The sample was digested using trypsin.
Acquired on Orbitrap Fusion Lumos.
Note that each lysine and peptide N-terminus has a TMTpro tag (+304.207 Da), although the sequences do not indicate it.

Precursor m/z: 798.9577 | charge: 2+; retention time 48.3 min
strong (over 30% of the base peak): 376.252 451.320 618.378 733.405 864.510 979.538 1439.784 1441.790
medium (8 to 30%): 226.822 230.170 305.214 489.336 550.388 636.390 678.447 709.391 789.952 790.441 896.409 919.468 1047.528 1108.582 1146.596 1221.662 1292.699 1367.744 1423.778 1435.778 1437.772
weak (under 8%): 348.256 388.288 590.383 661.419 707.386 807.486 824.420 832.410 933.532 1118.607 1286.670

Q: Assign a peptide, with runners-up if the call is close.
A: ALEN[+0.9840]GEQVK
How sure: secure, 99%

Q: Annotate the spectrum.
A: y5 = 864.510, b4 = 733.405, y1 = 451.320, b3 = 618.378, b1 = 376.252, y6 = 979.538, b2 = 489.336, b7 = 1047.528, b8 = 1146.596, y2 = 550.388, intact tag = 305.214, b6 = 919.468, y7 = 1108.582, y8 = 1221.662, y3 = 678.447, parent-H2O++ = 789.952, a1 = 348.256, y3-NH3 = 661.419, a3 = 590.383, y4 = 807.486, a8 = 1118.607

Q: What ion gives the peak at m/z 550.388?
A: Identity of m/z 550.388: y2 - the last 2 residues (VK), charge 1+.

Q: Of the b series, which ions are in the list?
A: b1, b2, b3, b4, b6, b7 and b8.

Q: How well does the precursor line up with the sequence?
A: The error is -0.5 ppm relative to the theoretical m/z of 798.9581.

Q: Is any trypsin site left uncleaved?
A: None were missed.